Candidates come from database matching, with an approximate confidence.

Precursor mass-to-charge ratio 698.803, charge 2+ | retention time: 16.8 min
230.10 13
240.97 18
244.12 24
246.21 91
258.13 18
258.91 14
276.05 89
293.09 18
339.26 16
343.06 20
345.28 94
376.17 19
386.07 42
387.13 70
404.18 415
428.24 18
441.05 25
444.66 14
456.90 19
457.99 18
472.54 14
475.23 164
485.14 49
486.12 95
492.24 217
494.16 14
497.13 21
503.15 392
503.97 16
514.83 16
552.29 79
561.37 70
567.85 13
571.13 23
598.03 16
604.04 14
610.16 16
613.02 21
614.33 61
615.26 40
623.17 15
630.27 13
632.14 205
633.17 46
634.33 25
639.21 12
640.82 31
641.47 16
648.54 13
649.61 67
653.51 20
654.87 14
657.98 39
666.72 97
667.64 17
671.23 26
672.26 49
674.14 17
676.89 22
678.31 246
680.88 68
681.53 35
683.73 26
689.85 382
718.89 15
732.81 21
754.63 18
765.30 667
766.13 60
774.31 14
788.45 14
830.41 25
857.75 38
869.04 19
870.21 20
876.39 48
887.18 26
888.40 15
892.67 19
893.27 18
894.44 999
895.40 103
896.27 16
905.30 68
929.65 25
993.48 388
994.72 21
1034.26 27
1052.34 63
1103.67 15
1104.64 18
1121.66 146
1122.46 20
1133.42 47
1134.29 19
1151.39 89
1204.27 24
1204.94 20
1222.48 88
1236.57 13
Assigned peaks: {"246.21": "y2", "345.28": "y3", "492.24": "y4", "678.31": "y5", "765.30": "y6", "894.44": "y7", "993.48": "y8", "1121.66": "y9", "561.37": "y9²⁺", "276.05": "b2", "404.18": "b3", "503.15": "b4", "632.14": "b5", "905.30": "b7", "1052.34": "b8", "1151.39": "b9", "1222.48": "b10", "876.39": "y7-H2O", "386.07": "b3-H2O", "387.13": "b3-NH3", "485.14": "b4-H2O", "486.12": "b4-NH3", "614.33": "b5-H2O", "1133.42": "b9-H2O", "475.23": "a4 or y4-NH3", "689.85": "p-H2O²⁺", "503.97": "b4 isotope", "633.17": "b5 isotope", "766.13": "y6 isotope", "895.40": "y7 isotope", "1122.46": "y9 isotope", "1134.29": "b9-H2O isotope"}
Potential peptides: {"C[+57.0215]DQVESWM[+15.9949]VAR": "firm"}
PTMs: carbamidomethylation on C1 and oxidation on M8
Theoretical neutral mass: 1395.5911 Da
Explained intensity: 78%
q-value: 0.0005
Residues the ladder does not order: C1-D2

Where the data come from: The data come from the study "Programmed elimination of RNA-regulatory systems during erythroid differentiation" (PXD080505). Species listed for the study: Homo sapiens and Mus musculus. The sample: material: sorted blood reticulocytes; method: TMT multiplexed, SPS-MS3 with FAIMS; fraction: BPRP fraction 05. The protease here was trypsin. The experiment used CID for fragmentation. Expect fragment mass errors of up to 0.5 m/z.